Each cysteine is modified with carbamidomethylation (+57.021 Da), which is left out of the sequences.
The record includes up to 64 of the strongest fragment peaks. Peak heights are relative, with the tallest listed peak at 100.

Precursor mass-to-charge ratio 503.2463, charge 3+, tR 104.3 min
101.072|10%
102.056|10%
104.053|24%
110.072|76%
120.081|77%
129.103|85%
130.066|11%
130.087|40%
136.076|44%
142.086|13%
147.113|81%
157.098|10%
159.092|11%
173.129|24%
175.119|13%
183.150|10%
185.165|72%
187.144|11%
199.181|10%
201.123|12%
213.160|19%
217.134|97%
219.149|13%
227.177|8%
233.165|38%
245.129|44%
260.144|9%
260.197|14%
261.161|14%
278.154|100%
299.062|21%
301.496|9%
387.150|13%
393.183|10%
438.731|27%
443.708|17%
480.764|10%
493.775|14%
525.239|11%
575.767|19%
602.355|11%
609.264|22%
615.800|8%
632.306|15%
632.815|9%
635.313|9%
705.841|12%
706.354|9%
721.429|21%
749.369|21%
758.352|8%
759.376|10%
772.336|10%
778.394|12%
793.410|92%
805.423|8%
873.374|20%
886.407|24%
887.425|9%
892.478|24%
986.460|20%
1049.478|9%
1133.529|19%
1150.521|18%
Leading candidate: PFITYHNELDMK 0.99
Matched intensity: 57%
Backbone bonds with an ion: 10 of 11
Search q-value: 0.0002
Residues the ladder does not order: E8-L9
Fragment assignments: 147.113 [y1] | 278.154 [y2] | 393.183 [y3] | 635.313 [y5] | 886.407 [y7] | 443.708 [y7(2+)] | 1049.478 [y8] | 525.239 [y8(2+)] | 1150.521 [y9] | 575.767 [y9(2+)] | 632.306 [y10(2+)] | 705.841 [y11(2+)] | 245.129 [b2] | 759.376 [b6] | 615.800 [b10(2+)] | 129.103 [y1-H2O] | 130.087 [y1-NH3] | 260.144 [y2-H2O] | 217.134 [a2] | 233.165 [int FI-CO] | 261.161 [int FI] | 102.056 [E immonium] | 104.053 [M immonium] | 110.072 [H immonium] | 120.081 [F immonium] | 136.076 [Y immonium]

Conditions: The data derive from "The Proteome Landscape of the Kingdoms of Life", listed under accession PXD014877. Sample details: organism: Gallus gallus; fraction: high-pH fraction 7. Enzymatic digestion was performed using trypsin. Fragmentation by HCD; spectra measured on Q Exactive.